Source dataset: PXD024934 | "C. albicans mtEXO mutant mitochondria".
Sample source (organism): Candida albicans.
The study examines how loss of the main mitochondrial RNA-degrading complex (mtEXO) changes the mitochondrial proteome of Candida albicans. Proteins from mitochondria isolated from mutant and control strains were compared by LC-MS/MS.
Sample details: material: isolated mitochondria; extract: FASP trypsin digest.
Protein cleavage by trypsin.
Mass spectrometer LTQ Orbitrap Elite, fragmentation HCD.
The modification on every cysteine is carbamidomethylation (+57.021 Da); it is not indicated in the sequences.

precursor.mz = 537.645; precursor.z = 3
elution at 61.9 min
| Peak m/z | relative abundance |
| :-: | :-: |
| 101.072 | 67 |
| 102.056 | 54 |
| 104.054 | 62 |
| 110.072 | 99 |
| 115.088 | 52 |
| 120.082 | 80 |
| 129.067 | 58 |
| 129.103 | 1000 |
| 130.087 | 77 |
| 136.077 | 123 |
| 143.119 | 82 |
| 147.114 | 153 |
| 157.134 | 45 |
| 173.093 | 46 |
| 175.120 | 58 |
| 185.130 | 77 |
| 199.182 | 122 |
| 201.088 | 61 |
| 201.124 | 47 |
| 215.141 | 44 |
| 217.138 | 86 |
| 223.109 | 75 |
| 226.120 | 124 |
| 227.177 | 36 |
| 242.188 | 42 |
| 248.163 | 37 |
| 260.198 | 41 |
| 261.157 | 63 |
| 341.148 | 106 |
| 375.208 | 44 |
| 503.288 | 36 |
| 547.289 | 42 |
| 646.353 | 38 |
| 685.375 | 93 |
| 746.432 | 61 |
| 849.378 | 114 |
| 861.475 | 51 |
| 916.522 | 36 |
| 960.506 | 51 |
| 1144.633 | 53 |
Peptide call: LKPQDLGIDKIENK (90%)
Molecular formula: C71H123N19O23; Theoretical neutral mass: 1609.9039 Da; Intensity explained: 46%; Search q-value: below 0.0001; Source protein: Probable electron transfer flavoprotein subunit beta (CAALFM_CR09510CA, A0A1D8PTZ6); Position in protein: 219-232; Species: Candida albicans; Order not shown by the fragments: L1-K2, P3-Q4, D5-L6, G7-K10, I11-E12
What each peak is: 129.103: y1-18 | 147.114: y1 | 685.375: y12(2+) | 130.087: y1-17 | 101.072: Imm-Q | 261.157: y2 | 102.056: Imm-E | 1144.633: y10 | 242.188: b2 | 503.288: y4 | 916.522: y8